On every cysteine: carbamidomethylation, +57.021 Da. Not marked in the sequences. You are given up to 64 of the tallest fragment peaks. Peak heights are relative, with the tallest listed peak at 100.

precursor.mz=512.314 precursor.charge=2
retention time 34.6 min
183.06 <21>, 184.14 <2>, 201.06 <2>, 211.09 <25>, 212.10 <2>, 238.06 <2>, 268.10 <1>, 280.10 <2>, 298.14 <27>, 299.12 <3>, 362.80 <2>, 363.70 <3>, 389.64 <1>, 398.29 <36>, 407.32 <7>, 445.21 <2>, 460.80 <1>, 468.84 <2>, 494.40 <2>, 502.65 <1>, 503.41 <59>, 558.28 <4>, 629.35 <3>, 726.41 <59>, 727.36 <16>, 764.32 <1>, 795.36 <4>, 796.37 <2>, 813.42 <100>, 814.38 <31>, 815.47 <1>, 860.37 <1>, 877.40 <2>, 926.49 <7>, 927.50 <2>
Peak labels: 445.21: y4, 558.28: y5, 629.35: y6, 726.41: y7, 363.70: y7^2, 813.42: y8, 407.32: y8^2, 926.49: y9, 211.09: b2, 298.14: b3, 795.36: y8-H2O, 398.29: y8-H2O^2, 280.10: b3-H2O, 183.06: a2, 503.41: parent-H2O^2, 727.36: y7+i, 814.38: y8+i, 927.50: y9+i
Interpretation: PLSPALNALK [0.99]
Chemical formula: C47H82N12O13
Theoretical neutral mass: 1022.6124 Da
Share of listed intensity explained: 94%
Backbone bonds with an ion: 6 of 9
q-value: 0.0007
Measured neutral mass: 1022.613 Da
Order not shown by the fragments: N7-K10

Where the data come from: Sample details: run type: standard; material: synthetic tryptic peptide pool. Mass spectrometer: Orbitrap Fusion ETD. Fragmentation method: CID. MS2 resolution: low (0.5 m/z tolerance). Sample: chemically synthesised peptides.